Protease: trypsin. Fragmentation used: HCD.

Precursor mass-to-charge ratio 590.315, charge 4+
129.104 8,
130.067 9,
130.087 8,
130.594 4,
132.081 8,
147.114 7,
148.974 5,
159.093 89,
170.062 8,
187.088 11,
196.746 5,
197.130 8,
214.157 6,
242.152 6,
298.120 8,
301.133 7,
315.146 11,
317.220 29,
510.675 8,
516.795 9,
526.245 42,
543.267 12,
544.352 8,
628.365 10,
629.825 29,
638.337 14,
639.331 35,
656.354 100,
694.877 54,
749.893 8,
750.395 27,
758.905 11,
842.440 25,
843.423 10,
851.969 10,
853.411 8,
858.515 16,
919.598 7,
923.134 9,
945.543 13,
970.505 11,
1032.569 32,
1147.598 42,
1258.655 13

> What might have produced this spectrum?
KNWNIWQIQDSSGKEQVGIK
Assignment confidence: 0.99

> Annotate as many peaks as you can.
y1: 147.114
y3: 317.220
y5: 544.352
y8: 858.515
y9: 945.543
y10: 1032.569
y10^2: 516.795
y11: 1147.598
y12^2: 638.337
y13^2: 694.877
y14^2: 758.905
b4: 543.267
b5: 656.354
b6: 842.440
b7: 970.505
b14^2: 843.423
y1-H2O: 129.104
y1-NH3: 130.087
y12-NH3: 1258.655
y12-NH3^2: 629.825
y14-H2O^2: 749.893
y14-NH3^2: 750.395
b4-NH3: 526.245
b5-NH3: 639.331
a5: 628.365
internal QI-CO: 214.157
internal QI: 242.152
internal NW: 301.133
internal WQ: 315.146
imm(W): 159.093

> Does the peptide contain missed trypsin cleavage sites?
Count: 2. Location: after K1 and K14.